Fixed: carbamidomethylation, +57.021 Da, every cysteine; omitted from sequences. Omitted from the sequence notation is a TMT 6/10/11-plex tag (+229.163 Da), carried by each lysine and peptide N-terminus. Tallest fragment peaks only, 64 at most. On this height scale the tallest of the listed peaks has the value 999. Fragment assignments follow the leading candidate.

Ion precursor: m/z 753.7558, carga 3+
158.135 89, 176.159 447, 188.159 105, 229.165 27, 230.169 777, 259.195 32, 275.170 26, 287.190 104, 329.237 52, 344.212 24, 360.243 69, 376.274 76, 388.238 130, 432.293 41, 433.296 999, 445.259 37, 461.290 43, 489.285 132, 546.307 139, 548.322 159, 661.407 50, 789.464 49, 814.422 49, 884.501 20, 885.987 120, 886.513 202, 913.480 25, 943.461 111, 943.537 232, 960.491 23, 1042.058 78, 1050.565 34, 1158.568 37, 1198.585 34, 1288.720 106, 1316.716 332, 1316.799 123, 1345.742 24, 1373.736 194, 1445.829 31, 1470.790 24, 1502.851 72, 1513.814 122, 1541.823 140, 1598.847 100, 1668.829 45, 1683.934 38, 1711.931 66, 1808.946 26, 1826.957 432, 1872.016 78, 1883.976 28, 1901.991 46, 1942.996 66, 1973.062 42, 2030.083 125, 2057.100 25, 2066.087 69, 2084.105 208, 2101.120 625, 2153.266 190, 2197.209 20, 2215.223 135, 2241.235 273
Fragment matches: no ion series assigned
Ranking: unidentified
Neutral mass: 2258.246 Da

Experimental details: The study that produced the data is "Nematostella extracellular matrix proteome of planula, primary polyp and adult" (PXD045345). The material is from Nematostella vectensis. Experimental condition: material: decellularized mesoglea (extracellular matrix). Proteolysis was carried out with trypsin. Acquisition was done on Q Exactive.